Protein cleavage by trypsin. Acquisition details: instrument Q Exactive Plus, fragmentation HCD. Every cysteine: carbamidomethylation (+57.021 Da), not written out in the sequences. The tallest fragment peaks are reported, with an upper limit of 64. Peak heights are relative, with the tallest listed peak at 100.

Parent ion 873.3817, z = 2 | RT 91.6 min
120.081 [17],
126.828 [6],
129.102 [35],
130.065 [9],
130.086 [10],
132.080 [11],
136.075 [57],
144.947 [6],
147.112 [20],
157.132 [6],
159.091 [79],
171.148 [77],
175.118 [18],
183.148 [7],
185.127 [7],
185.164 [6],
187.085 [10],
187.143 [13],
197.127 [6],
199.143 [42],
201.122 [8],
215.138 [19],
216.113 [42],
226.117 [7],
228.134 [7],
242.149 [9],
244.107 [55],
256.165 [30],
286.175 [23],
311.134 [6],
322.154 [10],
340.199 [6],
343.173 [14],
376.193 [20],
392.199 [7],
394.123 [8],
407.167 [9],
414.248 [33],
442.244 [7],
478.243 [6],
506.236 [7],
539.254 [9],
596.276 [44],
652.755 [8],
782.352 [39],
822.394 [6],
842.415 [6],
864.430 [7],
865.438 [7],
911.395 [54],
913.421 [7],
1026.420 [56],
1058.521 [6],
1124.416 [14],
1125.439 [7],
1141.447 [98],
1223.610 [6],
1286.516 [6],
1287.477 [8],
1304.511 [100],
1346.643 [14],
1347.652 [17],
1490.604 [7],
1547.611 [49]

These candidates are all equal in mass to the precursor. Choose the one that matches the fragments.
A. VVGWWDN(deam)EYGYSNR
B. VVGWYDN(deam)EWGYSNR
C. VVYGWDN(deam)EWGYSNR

B: VVGWYDN(deam)EWGYSNR.

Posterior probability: 99%
Identified fragments:
- 175.118: y1
- 376.193: y3
- 539.254: y4
- 596.276: y5
- 782.352: y6
- 911.395: y7
- 1026.420: y8
- 1141.447: y9
- 1304.511: y10
- 652.755: y10^2+
- 1490.604: y11
- 1547.611: y12
- 199.143: b2
- 256.165: b3
- 442.244: b4
- 1124.416: y9-NH3
- 1287.477: y10-NH3
- 171.148: a2
- 414.248: a4
- 216.113: int GW-CO
- 244.107: int GW
- 343.173: int VGW
- 394.123: int YDN(deam)
- 407.167: int GWY
- 506.236: int VGWY
- 136.075: Y immonium
- 159.091: W immonium